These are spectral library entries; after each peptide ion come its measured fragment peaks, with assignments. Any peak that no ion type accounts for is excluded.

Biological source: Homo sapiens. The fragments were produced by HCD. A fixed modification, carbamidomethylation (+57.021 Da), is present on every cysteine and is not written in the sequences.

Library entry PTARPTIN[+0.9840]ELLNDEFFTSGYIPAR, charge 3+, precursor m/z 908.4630
120.081 [23] = immonium F
136.076 [4] = immonium Y
171.113 [2] = a2
175.119 [13] = y1
199.108 [2] = b2
199.180 [3] = internal LL-CO
227.175 [2] = internal LL
230.078 [8] = internal ND
245.078 [8] = internal N[+0.9840]E
246.157 [2] = y2
249.124 [5] = internal FT
325.199 [2] = y3-H2O
326.182 [10] = y3-NH3
343.163 [4] = internal LND
343.209 [100] = y3
358.161 [4] = internal IN[+0.9840]E
359.120 [11] = internal NDE
392.144 [4] = internal DEF
426.243 [13] = b4
426.733 [5] = b8^2+
456.294 [25] = y4
472.203 [3] = internal LNDE
491.255 [32] = b9^2+
506.190 [4] = internal NDEF
538.794 [4] = b10-H2O^2+
547.799 [29] = b10^2+
604.343 [9] = b11^2+
619.359 [15] = y5
624.344 [2] = b6
661.363 [8] = b12^2+
676.379 [50] = y6
709.870 [4] = b13-H2O^2+
710.363 [7] = b13-NH3^2+
718.874 [21] = b13^2+
737.431 [11] = b7
745.399 [2] = y7-H2O
763.410 [61] = y7
774.390 [6] = b14-H2O^2+
774.889 [8] = b14-NH3^2+
783.395 [20] = b14^2+
848.421 [5] = b15-NH3^2+
852.455 [13] = b8
864.457 [78] = y8
930.464 [2] = b16^2+
981.502 [33] = b9
993.514 [4] = y9-H2O
1011.527 [66] = y9
1044.503 [3] = b19-NH3^2+
1053.008 [2] = b19^2+
1094.589 [32] = b10
1158.596 [34] = y10
1179.679 [4] = a11
1207.676 [19] = b11
1269.636 [2] = y11-H2O
1287.636 [13] = y11
1321.714 [7] = b12
1402.670 [11] = y12
1516.704 [10] = y13
1517.707 [13] = y13 isotope
1548.763 [2] = b14-NH3
1565.786 [6] = b14
1566.795 [6] = b14 isotope
1712.849 [3] = b15
Confidence: 0.99

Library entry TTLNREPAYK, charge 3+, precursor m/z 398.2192
129.103 [30] = y1-H2O
130.087 [71] = y1-NH3
136.077 [41] = immonium Y
147.114 [38] = y1
169.098 [5] = internal PA
175.109 [36] = a2
185.094 [9] = b2-H2O
187.146 [14] = internal TL-CO
197.130 [3] = internal TL-H2O
203.104 [18] = b2
215.142 [2] = internal TL
239.639 [2] = y4^2+
271.154 [2] = internal NR
292.168 [5] = y2-H2O
310.179 [29] = y2
332.162 [2] = internal PAY
381.216 [4] = y3
382.213 [2] = y6^2+
384.236 [6] = internal LNR
392.216 [1] = p-H2O^3+
400.198 [3] = internal NRE
430.720 [3] = y7-NH3^2+
439.233 [29] = y7^2+
478.270 [23] = y4
485.287 [7] = internal TLNR
486.775 [2] = y8-H2O^2+
487.267 [4] = y8-NH3^2+
495.776 [100] = y8^2+
513.284 [14] = internal LNRE
537.296 [6] = y9-H2O^2+
546.301 [62] = y9^2+
586.334 [5] = b5
589.304 [3] = y5-H2O
860.433 [4] = y7-NH3
877.461 [8] = y7
883.465 [3] = b8
Confidence: 0.99

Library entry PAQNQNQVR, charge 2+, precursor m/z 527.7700
141.102 [19] = a2
158.092 [3] = y1-NH3
169.097 [17] = b2
175.118 [37] = y1
243.109 [14] = internal QN
274.186 [18] = y2
297.155 [16] = b3
357.148 [2] = internal NQN
371.166 [3] = internal QNQ
385.217 [3] = y3-NH3
402.245 [19] = y3
411.196 [2] = b4
485.207 [2] = internal QNQN
499.259 [9] = y4-NH3
516.287 [46] = y4
519.259 [14] = p-NH3^2+
627.323 [9] = y5-NH3
644.345 [42] = y5
741.359 [23] = y6-NH3
758.388 [100] = y6
869.417 [38] = y7-NH3
886.444 [55] = y7
940.447 [13] = y8-NH3
957.484 [40] = y8
1054.533 [6] = p
Confidence: 0.99